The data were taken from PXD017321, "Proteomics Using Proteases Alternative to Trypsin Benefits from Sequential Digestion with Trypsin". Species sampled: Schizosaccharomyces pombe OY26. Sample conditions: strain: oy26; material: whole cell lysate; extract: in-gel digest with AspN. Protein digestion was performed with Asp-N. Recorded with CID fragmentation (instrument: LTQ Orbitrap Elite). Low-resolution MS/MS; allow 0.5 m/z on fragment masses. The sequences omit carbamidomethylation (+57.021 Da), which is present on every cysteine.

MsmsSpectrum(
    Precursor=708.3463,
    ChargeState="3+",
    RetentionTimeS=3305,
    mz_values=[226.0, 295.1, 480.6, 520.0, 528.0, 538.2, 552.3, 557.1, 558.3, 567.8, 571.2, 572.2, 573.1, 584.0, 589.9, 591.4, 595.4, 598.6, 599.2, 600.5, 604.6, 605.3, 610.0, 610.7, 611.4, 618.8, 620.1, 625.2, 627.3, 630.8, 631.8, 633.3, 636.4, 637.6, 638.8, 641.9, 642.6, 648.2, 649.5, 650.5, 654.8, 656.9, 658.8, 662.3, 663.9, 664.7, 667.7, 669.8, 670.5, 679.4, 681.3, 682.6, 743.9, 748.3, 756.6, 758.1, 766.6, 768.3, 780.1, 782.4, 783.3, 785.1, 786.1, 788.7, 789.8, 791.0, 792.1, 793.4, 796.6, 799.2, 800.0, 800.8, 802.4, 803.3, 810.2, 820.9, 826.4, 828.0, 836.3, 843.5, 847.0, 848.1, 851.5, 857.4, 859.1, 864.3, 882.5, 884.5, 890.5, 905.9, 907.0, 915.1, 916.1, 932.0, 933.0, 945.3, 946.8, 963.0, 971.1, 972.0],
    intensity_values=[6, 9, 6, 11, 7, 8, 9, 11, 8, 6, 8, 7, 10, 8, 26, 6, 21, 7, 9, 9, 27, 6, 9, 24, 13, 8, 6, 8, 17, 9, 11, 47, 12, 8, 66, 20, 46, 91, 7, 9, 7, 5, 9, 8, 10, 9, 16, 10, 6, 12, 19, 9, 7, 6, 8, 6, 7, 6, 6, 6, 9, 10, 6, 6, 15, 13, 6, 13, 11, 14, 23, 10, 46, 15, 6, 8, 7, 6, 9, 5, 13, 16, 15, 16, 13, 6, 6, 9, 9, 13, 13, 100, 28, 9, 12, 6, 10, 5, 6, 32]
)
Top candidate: DDLSKEQESRKESAPQLY
Assignment confidence: very strong, 99%
Chemical formula: C89H143N25O35
Calculated mass: 2122.0178 Da
Precursor error: -0.4 ppm
Intensity explained: 25%
Backbone bonds with an ion: 8 of 17
Protein's organism: Schizosaccharomyces pombe
Annotated peaks: {"y2": 295.1, "y5": 591.4, "y10(2+)": 589.9, "y14(2+)": 847.0, "y15(2+)": 890.5, "b8": 945.3, "b11(2+)": 658.8, "b14(2+)": 802.4, "b16(2+)": 915.1, "b17(2+)": 972.0, "b17(3+)": 648.2}